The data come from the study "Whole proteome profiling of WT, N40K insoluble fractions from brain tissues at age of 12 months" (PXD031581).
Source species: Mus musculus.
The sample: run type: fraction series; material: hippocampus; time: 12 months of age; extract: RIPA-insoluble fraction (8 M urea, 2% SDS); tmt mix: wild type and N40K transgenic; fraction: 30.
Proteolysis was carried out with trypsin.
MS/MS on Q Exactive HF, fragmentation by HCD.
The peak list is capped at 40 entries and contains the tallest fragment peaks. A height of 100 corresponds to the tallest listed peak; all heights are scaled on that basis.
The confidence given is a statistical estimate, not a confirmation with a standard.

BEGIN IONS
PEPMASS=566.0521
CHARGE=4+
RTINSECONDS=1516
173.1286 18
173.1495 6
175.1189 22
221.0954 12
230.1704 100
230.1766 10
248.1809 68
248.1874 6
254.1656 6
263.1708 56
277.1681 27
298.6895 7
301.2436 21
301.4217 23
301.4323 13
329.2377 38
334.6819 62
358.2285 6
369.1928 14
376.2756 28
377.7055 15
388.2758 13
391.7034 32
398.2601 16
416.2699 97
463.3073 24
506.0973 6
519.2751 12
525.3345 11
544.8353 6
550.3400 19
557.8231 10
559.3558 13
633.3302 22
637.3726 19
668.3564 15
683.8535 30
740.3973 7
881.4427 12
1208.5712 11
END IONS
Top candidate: [TMT6plex]-VSHDNLTVERDESSSK[TMT6plex] (prob. 99%)
Chemical formula: C88[13C]8H159N25[15N]2O35
Matched intensity: 65%
Bond coverage: 13 of 15
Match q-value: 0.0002
Organism: Mus musculus
Neutral mass: 2260.179 Da
Ions assigned:
y1	376.2756
y2	463.3073
y3	550.3400
y4	637.3726
y6	881.4427
y7++	519.2751
y9++	633.3302
y10++	683.8535
y11++	740.3973
b1	329.2377
b2	416.2699
b3++	277.1681
b4	668.3564
b4++	334.6819
b5++	391.7034
b2-H2O	398.2601
a1	301.2436
a2	388.2758
a3	525.3345
tag ion	230.1704